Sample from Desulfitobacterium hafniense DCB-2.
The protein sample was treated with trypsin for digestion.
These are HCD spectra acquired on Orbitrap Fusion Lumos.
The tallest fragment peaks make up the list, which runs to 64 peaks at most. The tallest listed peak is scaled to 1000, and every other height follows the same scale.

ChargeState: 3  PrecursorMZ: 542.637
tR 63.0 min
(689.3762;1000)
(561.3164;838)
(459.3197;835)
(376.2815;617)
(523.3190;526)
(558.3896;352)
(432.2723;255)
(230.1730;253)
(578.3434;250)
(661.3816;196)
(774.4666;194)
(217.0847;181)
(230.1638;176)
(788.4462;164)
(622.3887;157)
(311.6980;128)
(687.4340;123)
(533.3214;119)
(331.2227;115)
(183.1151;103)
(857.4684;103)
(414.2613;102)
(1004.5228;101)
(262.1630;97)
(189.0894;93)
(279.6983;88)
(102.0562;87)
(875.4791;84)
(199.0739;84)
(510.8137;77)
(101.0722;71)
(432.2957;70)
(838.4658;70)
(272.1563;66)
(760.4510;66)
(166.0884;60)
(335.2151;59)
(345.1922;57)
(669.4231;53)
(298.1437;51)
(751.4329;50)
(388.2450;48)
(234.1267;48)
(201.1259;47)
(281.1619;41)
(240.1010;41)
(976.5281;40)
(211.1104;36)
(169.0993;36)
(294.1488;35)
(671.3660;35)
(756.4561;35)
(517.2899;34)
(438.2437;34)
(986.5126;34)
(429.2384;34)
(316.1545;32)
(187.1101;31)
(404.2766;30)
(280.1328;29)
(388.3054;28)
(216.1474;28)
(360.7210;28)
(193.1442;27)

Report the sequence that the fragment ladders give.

The precursor at m/z 542.637 with charge 3+ has a neutral mass of 1624.889 Da.

Here is the y series, read from the C-terminus and starting from water plus a proton (19.018):
y1 376.2815: +357.2637 = K(+229.16)
y2 523.3190: +147.0375 = M(+15.99)
y3 622.3887: +99.0697 = V
y4 751.4329: +129.0442 = E
y5 838.4658: +87.0329 = S
MH+ exceeds the last y ion by 787.43, corresponding to residues not identified by this step

The b series goes from the N-terminus, and its starting value is a proton (1.007):
b1 331.2227: +330.2154 = T with the terminal +229.16
b2 432.2723: +101.0496 = T
b3 561.3164: +129.0441 = E
b4 689.3762: +128.0598 = Q
b5 788.4462: +99.0700 = V
b6 875.4791: +87.0329 = S
b7 1004.5228: +129.0437 = E
What is left from the last b ion to MH+ less water: 603.36 = residues not identified by this step

The matched sequence, (+229.16)-TTEQVSEVM(+15.99)K(+229.16), has a theoretical mass of 1624.875 Da.

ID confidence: almost certain, 99%
Labelled peaks: 101.07 [Imm-Q], 102.06 [Imm-E], 169.10 [internal-VS-H2O], 187.11 [internal-VS], 189.09 [internal-SE-CO], 199.07 [internal-SE-H2O], 217.08 [internal-SE], 230.16 [y2-CH4SO++], 230.17 [cleaved tag], 262.16 [y2++], 279.70 [y3-CH4SO++], 298.14 [internal-VSE-H2O], 311.70 [y3++], 316.15 [internal-VSE], 331.22 [b1], 376.28 [y1], 404.28 [a2], 414.26 [b2-H2O], 432.27 [b2], 459.32 [y2-CH4SO], 523.32 [y2], 533.32 [a3], 558.39 [y3-CH4SO], 561.32 [b3], 622.39 [y3], 661.38 [a4], 671.37 [b4-H2O], 687.43 [y4-CH4SO], 689.38 [b4], 751.43 [y4], 760.45 [a5], 774.47 [y5-CH4SO], 788.45 [b5], 838.47 [y5], 857.47 [b6-H2O], 875.48 [b6], 976.53 [a7], 986.51 [b7-H2O], 1004.52 [b7]